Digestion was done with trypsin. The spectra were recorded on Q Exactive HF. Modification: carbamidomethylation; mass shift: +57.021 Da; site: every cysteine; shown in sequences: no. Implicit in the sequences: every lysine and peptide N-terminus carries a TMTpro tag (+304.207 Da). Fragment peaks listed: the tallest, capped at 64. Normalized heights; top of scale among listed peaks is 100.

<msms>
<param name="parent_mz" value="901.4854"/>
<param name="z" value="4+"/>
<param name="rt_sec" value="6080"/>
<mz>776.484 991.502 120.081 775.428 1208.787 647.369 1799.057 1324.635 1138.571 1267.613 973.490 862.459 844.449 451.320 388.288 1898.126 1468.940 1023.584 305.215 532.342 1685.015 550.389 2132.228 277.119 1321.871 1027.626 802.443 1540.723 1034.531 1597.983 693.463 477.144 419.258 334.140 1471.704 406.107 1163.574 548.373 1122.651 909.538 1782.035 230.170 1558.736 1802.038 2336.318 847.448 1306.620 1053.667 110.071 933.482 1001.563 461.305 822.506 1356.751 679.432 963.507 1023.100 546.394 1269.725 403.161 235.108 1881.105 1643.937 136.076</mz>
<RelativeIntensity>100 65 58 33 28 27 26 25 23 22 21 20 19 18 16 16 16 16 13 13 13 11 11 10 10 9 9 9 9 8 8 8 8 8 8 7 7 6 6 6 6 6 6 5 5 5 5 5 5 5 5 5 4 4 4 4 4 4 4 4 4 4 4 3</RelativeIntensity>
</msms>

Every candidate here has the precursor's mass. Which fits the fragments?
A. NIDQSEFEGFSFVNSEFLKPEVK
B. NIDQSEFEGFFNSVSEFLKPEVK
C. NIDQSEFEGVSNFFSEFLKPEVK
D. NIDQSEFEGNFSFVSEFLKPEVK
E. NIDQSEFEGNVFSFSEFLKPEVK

The peptide is NIDQSEFEGFSFVNSEFLKPEVK (A). Ion matches (b and y): 25 for A, 21 for B, 19 for C, 19 for D and 19 for E.

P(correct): 99%
What each peak is:
ion	m/z
y1	451.320
y2	550.389
y3	679.432
y4	776.484
y5	1208.787
y6	1321.871
y7	1468.940
y8	1597.983
y9	1685.015
y10	1799.057
y11	1898.126
y12^2+	1023.100
y13	2132.228
y15	2336.318
b1	419.258
b2	532.342
b3	647.369
b4	775.428
b5	862.459
b6	991.502
b7	1138.571
b8	1267.613
b9	1324.635
b10	1471.704
b11	1558.736
y10-NH3	1782.035
y11-NH3	1881.105
b5-H2O	844.449
b6-H2O	973.490
b9-H2O	1306.620
b11-H2O	1540.723
a6	963.507
int(FS)	235.108
int(EF)	277.119
int(FEG)	334.140
int(LK)	546.394
int(FLK)	693.463
int(EFLK)	822.506
immonium F	120.081
intact tag	305.215